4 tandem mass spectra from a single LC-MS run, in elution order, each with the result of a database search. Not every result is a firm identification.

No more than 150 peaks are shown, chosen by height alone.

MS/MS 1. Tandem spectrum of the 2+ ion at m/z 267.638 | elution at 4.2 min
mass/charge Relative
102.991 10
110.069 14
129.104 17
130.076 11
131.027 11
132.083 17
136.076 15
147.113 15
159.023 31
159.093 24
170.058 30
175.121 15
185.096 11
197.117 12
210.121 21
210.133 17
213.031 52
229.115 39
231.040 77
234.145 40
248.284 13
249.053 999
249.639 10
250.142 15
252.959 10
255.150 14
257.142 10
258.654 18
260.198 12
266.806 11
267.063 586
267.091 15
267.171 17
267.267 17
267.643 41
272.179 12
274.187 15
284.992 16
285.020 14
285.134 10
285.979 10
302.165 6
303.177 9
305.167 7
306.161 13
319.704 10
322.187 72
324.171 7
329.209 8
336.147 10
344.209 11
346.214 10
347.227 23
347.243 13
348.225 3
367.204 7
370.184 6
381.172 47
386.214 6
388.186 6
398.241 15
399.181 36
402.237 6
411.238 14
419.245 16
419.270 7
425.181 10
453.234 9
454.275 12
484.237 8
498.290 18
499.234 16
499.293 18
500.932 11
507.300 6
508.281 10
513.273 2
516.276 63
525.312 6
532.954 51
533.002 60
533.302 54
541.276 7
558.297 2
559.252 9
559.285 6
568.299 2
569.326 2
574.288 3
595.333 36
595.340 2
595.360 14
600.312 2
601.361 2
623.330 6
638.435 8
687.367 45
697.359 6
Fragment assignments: nothing assigned
Ranking: no reliable match

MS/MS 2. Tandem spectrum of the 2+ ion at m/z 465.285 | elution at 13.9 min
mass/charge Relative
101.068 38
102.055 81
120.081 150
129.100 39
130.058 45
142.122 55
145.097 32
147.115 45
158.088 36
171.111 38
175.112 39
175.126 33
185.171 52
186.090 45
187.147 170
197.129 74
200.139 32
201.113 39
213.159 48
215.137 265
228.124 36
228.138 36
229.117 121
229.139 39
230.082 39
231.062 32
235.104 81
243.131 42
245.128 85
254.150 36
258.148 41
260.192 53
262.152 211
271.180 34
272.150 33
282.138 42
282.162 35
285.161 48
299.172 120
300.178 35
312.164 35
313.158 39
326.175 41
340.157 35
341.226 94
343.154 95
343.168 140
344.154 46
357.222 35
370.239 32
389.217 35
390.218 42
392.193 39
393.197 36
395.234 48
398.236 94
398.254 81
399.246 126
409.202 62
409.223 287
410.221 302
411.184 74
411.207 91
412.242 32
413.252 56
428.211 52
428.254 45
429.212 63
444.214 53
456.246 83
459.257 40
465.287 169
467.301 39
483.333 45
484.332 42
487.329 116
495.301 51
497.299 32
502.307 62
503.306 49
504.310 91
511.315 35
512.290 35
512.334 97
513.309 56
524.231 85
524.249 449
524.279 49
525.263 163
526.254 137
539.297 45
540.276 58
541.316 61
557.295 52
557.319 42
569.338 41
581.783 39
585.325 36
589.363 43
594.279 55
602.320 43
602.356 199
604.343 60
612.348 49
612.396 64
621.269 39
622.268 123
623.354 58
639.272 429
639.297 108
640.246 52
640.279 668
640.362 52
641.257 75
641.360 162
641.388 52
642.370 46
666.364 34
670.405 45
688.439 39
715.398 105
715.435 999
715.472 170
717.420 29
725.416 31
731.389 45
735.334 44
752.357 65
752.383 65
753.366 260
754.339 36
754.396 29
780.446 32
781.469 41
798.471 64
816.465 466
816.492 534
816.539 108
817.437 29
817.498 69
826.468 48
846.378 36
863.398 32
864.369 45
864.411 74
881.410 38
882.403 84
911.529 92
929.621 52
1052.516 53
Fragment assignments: y1 (147.115); a2 (187.147); b2-H2O (197.129); b2 (215.137); y2 (260.192); int. TIDN (444.214); int. IDNL (456.246); prec^2+ (465.287); y4 (487.329); b5-NH3 (540.276); b5 (557.295); y5-NH3 (585.325); y5 (602.356); y6 (715.435); y7-H2O (798.471); y7 (816.492); y7 isotope (817.498)
Ranking:
1. ITIDNLLK 90%
PTMs: none
Monoisotopic mass: 928.5593 Da
Stretches of unproven order: none
Probably mixed in: IVQGLELDDFSR/3 at m/z 464.58, with b2 (213.159); y2 (262.152); y3 (409.223); y4 (524.249); y5 (639.272); y6 (752.357); y7 (881.410)

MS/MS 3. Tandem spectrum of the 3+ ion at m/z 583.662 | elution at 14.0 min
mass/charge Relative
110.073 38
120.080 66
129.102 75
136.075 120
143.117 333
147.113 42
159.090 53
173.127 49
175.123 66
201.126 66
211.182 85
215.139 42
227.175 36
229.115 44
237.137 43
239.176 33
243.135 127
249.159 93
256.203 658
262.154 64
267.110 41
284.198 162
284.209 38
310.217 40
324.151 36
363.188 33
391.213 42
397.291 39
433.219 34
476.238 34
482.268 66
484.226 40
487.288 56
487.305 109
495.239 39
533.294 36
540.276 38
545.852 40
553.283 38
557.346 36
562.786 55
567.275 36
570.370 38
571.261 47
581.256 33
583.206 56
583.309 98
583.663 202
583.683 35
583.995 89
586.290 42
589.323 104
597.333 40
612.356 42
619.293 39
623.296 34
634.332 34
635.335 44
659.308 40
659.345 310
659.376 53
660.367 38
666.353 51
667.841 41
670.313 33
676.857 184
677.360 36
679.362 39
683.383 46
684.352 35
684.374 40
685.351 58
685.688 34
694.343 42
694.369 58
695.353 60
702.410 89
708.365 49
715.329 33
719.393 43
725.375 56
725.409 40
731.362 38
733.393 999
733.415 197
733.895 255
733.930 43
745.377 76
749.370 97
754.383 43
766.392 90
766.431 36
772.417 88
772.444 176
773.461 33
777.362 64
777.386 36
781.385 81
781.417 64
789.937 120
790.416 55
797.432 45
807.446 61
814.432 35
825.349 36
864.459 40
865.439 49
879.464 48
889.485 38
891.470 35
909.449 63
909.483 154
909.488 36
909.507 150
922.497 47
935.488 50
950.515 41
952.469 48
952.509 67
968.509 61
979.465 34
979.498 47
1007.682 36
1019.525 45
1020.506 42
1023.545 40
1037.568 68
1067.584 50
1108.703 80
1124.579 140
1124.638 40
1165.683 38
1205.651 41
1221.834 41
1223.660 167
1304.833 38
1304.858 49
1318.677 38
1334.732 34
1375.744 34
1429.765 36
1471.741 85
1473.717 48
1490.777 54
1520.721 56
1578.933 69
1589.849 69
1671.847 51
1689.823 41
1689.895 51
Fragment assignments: nothing assigned
Ranking: none found

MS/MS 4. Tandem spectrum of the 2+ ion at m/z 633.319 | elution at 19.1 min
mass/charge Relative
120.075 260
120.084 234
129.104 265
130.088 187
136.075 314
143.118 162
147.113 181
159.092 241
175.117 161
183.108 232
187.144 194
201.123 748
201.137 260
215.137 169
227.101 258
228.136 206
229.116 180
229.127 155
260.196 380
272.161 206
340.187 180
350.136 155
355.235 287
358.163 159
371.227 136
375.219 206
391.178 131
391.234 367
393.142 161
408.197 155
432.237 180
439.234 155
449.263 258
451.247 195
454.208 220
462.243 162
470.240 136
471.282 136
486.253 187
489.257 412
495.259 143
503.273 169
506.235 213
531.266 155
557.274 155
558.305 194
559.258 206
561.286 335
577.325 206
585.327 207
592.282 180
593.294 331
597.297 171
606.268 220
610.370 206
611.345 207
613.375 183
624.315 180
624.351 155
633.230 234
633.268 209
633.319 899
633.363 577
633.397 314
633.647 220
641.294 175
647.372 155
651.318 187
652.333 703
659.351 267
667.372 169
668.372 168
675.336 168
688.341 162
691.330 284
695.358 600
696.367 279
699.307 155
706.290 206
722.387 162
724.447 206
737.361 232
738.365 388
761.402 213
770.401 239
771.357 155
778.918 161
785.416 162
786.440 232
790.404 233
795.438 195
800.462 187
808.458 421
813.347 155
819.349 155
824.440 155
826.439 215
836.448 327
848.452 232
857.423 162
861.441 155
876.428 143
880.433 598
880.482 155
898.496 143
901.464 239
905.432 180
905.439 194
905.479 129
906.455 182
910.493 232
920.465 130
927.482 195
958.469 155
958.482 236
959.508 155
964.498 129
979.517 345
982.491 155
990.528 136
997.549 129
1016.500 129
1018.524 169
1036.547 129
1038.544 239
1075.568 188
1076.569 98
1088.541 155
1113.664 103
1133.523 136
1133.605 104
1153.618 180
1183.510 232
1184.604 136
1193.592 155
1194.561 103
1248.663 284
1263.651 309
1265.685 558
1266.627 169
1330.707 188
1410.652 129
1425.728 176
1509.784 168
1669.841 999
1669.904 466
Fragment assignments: nothing assigned
Ranking: unknown

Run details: Origin (species): Strongyloides stercoralis. The study characterises the proteome of Strongyloides stercoralis infective third-stage larvae (iL3) cultured from the stool of an infected person. Identified proteins were annotated by GO and InterPro terms and screened for low homology and predicted B-cell epitopes to propose serodiagnostic candidates. There is no comparison between conditions. The sample: material: infective third-stage larvae (iL3); time: 3 days agar plate culture; extract: RapiGest SF in TEAB lysate, tryptic digest. Cleavage enzyme: trypsin. Analysis was carried out on TripleTOF 5600.